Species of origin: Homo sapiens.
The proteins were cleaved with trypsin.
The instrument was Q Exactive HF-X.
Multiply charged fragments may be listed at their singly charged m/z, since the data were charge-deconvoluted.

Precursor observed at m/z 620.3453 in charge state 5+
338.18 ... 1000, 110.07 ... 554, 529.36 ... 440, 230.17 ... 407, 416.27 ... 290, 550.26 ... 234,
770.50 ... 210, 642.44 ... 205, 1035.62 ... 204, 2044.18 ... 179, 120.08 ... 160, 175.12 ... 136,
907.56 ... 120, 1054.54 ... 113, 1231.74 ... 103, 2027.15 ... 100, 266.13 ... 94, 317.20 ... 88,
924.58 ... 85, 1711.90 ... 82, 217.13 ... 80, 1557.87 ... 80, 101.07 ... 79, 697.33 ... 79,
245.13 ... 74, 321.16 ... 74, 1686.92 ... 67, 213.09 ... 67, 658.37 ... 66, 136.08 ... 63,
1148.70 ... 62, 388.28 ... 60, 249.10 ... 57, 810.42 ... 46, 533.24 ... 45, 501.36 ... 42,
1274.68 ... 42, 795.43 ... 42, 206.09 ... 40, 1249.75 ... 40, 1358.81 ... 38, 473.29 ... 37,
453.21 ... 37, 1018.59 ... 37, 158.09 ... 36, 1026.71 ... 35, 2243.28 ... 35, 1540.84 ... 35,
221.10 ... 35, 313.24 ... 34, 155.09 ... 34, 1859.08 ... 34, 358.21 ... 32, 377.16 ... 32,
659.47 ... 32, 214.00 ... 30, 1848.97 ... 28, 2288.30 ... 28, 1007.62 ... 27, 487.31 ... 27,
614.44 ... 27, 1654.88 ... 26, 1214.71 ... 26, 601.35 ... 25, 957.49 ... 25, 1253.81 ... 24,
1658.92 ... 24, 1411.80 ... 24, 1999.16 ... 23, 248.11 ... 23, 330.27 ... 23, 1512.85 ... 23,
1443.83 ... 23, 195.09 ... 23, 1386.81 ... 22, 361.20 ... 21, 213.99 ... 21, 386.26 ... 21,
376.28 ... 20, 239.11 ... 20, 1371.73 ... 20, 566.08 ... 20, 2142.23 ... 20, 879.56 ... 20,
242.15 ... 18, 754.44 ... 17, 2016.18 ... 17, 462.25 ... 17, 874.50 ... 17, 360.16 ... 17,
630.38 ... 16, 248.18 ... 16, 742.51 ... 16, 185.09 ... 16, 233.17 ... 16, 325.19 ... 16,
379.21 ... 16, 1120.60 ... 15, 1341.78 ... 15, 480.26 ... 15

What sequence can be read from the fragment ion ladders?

Precursor at m/z 620.3453 and 5+, hence neutral mass 3096.690 Da.

With water plus a proton (19.018) as the starting point, the y ladder from the C-terminus reads:
y1 175.12: +156.10 = R
y2 338.18: +163.06 = Y
y3 453.21: +115.03 = D
y4 550.26: +97.05 = P
y5 697.33: +147.07 = F
y6 810.42: +113.09 = L/I
y7 957.49: +147.07 = F
y8 1054.54: +97.05 = P
y9 1411.80: +357.26 = K(+229.16)
y10 1540.84: +129.04 = E
y11 1654.88: +114.04 = N
y12 1711.90: +57.02 = G
y13 1848.97: +137.07 = H
What is left from the last y ion to MH+: 1248.73 = an unresolved gap

Starting from a proton (1.007), the b series reads from the N-terminus:
b1 317.20: +316.19 = S with the terminal +229.16
b2 416.27: +99.07 = V
b3 529.36: +113.09 = L/I
b4 642.44: +113.08 = L/I
b5 770.50: +128.06 = Q
b6 907.56: +137.06 = H
b7 1035.62: +128.06 = Q
b8 1148.70: +113.08 = L/I
b9 1249.75: +101.05 = T
b10 1386.81: +137.06 = H
b11 1443.83: +57.02 = G
b12 1557.87: +114.04 = N
b13 1686.92: +129.05 = E
b14 2044.18: +357.26 = K(+229.16)
b16 2288.30: +244.12 = a mass that would fit F + P, or L/I + M

Spectrum assigned to [+229.1629]-SVLLQHQLTHGNEK[+229.1629]PFLFPDYR (calc. 3096.691 Da). Telling L from I takes more than these masses.

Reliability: very high, 99%
Peaks accounted for: imm Q = 101.07, imm H = 110.07, imm F = 120.08, imm Y = 136.08, y1-NH3 = 158.09, y1 = 175.12, internal PD-CO = 185.09, internal HG = 195.09, internal PD = 213.09, internal PF-CO = 217.13, internal TH-H2O = 221.10, whole tag = 230.17, internal TH = 239.11, internal LQ = 242.15, internal PF = 245.13, internal QH = 266.13, b1 = 317.20, y2-NH3 = 321.16, y2 = 338.18, internal PFL = 358.21, internal FPD = 360.16, internal LQH = 379.21, a2 = 388.28, b2 = 416.27, y3 = 453.21, internal HQLT = 480.26, internal EK[+229.1629] = 487.31, a3 = 501.36, b3 = 529.36, y4-NH3 = 533.24, y4 = 550.26, internal NEK[+229.1629] = 601.35, a4 = 614.44, b4 = 642.44, internal GNEK[+229.1629] = 658.37, y5 = 697.33, a5 = 742.51, b5 = 770.50, y6 = 810.42, a6 = 879.56, b6 = 907.56, y7 = 957.49, a7 = 1007.62, b7-NH3 = 1018.59, b7 = 1035.62, y8 = 1054.54, b8 = 1148.70, b9-H2O = 1231.74, b9 = 1249.75, a10 = 1358.81, b10 = 1386.81, y9 = 1411.80, b11 = 1443.83, y10 = 1540.84, b12 = 1557.87, y11 = 1654.88, a13 = 1658.92, b13 = 1686.92, y12 = 1711.90, y13 = 1848.97, a14 = 2016.18, b14-NH3 = 2027.15, b14 = 2044.18, b16 = 2288.30